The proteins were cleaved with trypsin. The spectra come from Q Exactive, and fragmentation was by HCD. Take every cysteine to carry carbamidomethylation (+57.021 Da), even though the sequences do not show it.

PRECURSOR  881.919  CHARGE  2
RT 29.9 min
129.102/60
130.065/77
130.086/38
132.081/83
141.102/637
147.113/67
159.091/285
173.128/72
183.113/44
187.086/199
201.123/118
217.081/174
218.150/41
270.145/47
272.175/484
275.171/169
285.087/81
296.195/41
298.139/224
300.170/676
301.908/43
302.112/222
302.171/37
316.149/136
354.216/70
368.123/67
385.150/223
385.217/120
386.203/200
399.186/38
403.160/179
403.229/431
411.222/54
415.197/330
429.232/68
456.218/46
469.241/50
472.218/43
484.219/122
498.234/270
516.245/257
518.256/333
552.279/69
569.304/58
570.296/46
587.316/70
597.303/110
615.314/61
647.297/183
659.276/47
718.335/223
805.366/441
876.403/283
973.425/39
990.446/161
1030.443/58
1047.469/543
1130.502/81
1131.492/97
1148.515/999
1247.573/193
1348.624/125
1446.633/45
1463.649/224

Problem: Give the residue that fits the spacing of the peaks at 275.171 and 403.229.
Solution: Measured gap 128.058 versus residue mass 128.059: a match to glutamine (Q).

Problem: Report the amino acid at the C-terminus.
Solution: K = lysine.

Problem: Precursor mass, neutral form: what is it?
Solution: Evaluating 2 × (m/z − 1.00728) gives 1761.823 Da.

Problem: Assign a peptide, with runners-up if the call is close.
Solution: LWDTVTGNASAEDQGAK 99%

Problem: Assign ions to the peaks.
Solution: 129.102 y(1)-H2O, 130.086 y(1)-NH3, 147.113 y(1), 159.091 imm. W, 201.123 y(2)-NH3, 217.081 internal DT, 218.150 y(2), 272.175 a(2), 275.171 y(3), 298.139 internal DTV-H2O, 300.170 b(2), 302.112 internal WD, 302.171 internal TVT, 316.149 internal DTV, 385.150 internal WDT-H2O, 385.217 y(4)-H2O, 386.203 y(4)-NH3, 403.160 internal WDT, 403.229 y(4), 415.197 b(3), 498.234 b(4)-H2O, 516.245 b(4), 518.256 y(5), 587.316 a(5), 597.303 b(5)-H2O, 615.314 b(5), 647.297 y(6), 718.335 y(7), 805.366 y(8), 876.403 y(9), 973.425 y(10)-NH3, 990.446 y(10), 1030.443 y(11)-NH3, 1047.469 y(11), 1130.502 y(12)-H2O, 1131.492 y(12)-NH3, 1148.515 y(12), 1247.573 y(13), 1348.624 y(14), 1446.633 y(15)-NH3, 1463.649 y(15)

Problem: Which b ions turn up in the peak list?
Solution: b2, b3, b4 and b5.

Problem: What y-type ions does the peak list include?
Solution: y1, y2, y3, y4, y5, y6, y7, y8, y9, y10, y11, y12, y13, y14 and y15.

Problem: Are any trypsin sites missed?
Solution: Count: 0.